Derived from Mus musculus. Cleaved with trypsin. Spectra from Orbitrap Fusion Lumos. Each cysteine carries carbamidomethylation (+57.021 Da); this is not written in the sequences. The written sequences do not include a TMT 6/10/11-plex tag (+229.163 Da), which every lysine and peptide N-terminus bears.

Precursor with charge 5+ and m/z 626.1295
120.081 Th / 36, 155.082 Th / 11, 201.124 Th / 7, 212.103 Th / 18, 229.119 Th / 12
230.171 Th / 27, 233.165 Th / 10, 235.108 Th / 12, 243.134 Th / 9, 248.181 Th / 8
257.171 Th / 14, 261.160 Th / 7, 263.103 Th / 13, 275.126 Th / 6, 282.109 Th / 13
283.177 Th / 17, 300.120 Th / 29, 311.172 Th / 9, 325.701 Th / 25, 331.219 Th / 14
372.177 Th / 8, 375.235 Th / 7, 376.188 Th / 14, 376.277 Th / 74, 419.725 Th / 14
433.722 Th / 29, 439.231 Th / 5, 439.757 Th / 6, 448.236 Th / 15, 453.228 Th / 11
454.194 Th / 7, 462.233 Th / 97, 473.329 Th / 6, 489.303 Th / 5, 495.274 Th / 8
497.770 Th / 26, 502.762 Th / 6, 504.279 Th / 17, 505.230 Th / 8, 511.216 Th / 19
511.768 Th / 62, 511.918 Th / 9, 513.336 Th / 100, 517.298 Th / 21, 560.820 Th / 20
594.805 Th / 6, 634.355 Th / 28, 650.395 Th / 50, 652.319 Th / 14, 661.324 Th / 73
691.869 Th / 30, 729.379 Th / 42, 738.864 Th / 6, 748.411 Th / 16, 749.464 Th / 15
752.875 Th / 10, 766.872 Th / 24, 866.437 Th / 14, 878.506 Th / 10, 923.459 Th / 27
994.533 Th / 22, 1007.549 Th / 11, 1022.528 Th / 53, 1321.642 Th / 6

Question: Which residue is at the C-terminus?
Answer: Lysine [K].

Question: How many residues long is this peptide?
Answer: Residues: 24.

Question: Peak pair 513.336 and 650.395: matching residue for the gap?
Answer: It works out to 137.059, which fits histidine (H) (residue mass 137.059).

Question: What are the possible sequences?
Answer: TWPDHGVPSDPGGVLDFLEEVHHK - very high

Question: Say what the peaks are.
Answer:
mz,ion
120.081,immonium F
155.082,PG internal
201.124,LD-CO internal
212.103,PGG internal
229.119,LD internal
230.171,cleaved tag
233.165,FL-CO internal
235.108,DF-CO internal
243.134,LE internal
257.171,y2++
261.160,FL internal
263.103,DF internal
275.126,HH internal
282.109,PSD-H2O internal
300.120,PSD internal
311.172,PGGV internal
325.701,y3++
331.219,b1
372.177,LEE internal
375.235,y4++
376.188,LDF internal
376.277,y1
433.722,b5++
439.757,y5++
453.228,b6-H2O++
454.194,PSDPG internal
462.233,b6++
489.303,a2
495.274,y6-H2O++
502.762,b7-H2O++
504.279,y6++
505.230,DFLE internal
511.216,PSDPGG internal
511.768,b7++
513.336,y2
517.298,b2
560.820,y7++
594.805,b9-H2O++
634.355,y8++
650.395,y3
652.319,b10-H2O++
661.324,b10++
691.869,y9++
729.379,b4
748.411,y10++
749.464,y4
766.872,b13++
866.437,b5
878.506,y5
923.459,b6
994.533,a7
1007.549,y6
1022.528,b7
1321.642,b10

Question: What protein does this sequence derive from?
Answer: Tyrosine-protein phosphatase non-receptor type 11 (Ptpn11, P35235), residues 422 to 445.

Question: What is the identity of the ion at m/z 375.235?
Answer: m/z 375.235: y4++, the last 4 residues (VHHK), charge 2+.

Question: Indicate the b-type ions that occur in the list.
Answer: b1, b2, b4, b5, b6, b7, b10 and b13.